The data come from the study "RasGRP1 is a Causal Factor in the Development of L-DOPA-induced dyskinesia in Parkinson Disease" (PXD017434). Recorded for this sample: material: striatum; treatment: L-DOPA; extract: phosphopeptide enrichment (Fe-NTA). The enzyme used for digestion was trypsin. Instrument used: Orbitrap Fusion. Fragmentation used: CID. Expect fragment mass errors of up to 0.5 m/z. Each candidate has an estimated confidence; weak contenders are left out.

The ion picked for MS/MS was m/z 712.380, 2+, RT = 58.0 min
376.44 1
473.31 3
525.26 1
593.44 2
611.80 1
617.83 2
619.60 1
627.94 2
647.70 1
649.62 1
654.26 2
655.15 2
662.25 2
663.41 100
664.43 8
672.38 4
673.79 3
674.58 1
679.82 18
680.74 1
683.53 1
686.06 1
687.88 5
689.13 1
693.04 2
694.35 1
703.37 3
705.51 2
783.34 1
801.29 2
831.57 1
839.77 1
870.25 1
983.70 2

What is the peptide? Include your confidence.
[+229.1629]-IIS[+79.9663]AHGC[+57.0215]K[+229.1629] [98%]

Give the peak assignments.
- prec-H3PO4 2+, 663.41
- prec-H2O 2+, 703.37
- y7-H3PO4, 983.70